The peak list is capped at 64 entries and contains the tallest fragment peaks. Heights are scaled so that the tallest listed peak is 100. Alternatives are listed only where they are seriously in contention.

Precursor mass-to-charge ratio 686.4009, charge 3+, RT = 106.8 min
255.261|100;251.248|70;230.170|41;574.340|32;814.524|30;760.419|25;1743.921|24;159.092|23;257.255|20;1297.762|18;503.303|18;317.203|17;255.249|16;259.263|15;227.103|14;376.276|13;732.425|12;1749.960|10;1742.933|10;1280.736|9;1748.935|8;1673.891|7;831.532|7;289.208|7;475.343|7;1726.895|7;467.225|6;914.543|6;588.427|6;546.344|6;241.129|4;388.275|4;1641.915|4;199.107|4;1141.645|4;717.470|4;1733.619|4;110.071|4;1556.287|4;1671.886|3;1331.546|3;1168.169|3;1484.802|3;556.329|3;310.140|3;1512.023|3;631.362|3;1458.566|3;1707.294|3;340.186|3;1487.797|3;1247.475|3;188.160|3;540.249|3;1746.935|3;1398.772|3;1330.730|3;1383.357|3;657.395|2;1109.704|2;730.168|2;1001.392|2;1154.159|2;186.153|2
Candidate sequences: {"(tmt)-SVSAWPETRPEIVK(tmt)": "99%"}
Modified residues: a TMT 6/10/11-plex tag on the N-terminus and a TMT 6/10/11-plex tag on K14 | Elemental formula: C88[13C]8H155N21[15N]2O26 | Precursor error: +4.2 ppm | Backbone bonds with an ion: 10 of 13 | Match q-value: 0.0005 | Protein match: Cytosolic nonspecific dipeptidase (MGAL_10B086191, A0A8B6FDT4) | Location: 83-96 | Taxon: Mytilus galloprovincialis | Observed mass: 2056.181 Da | Stretches of unproven order: P6-R9
Explained peaks: 159.092 (immonium W); 230.170 (cleaved tag); 289.208 (a1); 317.203 (b1); 340.186 (internal-PEI); 376.276 (y1); 388.275 (a2); 475.343 (y2); 503.303 (b3); 546.344 (a4); 556.329 (b4-H2O); 574.340 (b4); 588.427 (y3); 717.470 (y4); 732.425 (a5); 760.419 (b5); 814.524 (y5); 1280.736 (y9-NH3); 1297.762 (y9); 1641.915 (y12)

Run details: This sample is of Mytilus galloprovincialis origin. Proteins were digested with trypsin. These spectra were measured on LTQ Orbitrap Elite.